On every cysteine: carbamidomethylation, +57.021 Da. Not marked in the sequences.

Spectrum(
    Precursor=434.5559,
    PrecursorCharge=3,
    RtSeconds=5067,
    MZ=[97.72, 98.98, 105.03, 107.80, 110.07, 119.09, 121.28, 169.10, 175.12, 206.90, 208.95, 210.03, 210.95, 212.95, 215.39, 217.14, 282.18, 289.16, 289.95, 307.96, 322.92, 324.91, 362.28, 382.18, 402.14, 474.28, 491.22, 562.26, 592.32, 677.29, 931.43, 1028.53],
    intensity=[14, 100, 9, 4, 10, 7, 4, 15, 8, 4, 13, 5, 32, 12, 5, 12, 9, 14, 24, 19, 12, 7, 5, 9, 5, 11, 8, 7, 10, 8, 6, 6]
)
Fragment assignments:
  175.12 y(1) +R
  289.16 y(2) +N
  491.22 y(4) +SD
  562.26 y(5) +A
  677.29 y(6) +D
  217.14 a(2)
Match: MLPAIVDASDNR - 90%
Modified residues: none
Mass error: +1.0 ppm
Intensity explained: 14%
Neutral mass: 1300.646 Da
Order taken from the database: M1-V6, S9-D10

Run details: The sample is from Chlamydomonas reinhardtii. Digested with trypsin. The spectra were recorded on Q Exactive.